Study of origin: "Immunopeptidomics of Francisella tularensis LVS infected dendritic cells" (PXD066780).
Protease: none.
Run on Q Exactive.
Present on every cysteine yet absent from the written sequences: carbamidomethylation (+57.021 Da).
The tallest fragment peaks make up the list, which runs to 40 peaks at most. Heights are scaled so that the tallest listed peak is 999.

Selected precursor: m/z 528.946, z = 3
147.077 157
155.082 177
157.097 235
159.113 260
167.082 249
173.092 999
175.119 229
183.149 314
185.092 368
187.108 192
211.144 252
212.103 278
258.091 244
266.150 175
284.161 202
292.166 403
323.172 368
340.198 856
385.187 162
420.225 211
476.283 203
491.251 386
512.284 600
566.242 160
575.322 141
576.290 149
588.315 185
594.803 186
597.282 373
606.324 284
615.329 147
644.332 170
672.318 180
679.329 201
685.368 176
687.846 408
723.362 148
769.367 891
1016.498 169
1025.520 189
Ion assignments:
173.092 y2 +PG
512.284 y5 +PNK
672.318 y6 +C
769.367 y7 +P
385.187 y7++
1025.520 y9 +KQ
644.332 y11++ +VY
687.846 y12++ +S
491.251 y13+++ +P
211.144 b2 +LP
155.082 y2-H2O
284.161 y3-NH3
679.329 y12-NH3++
183.149 a2
157.097 internal PS-CO
159.113 internal SV-CO
167.082 internal PS-H2O
185.092 internal PS
187.108 internal SV
212.103 internal PN
258.091 internal PC
292.166 internal YK
340.198 internal PNK
420.225 internal YKQ
575.322 internal PSVYK
597.282 internal PCPNK
Assignment: LPSVYKQPCPNKPG, 99%
Share of listed intensity explained: 77% | Backbone bonds with an ion: 8 of 13 | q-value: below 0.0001 | Protein match: Adhesion G-protein coupled receptor G6 (Adgrg6, Q6F3F9) | Position in protein: 513-526 | Organism: Mus musculus | Measured neutral mass: 1583.816 Da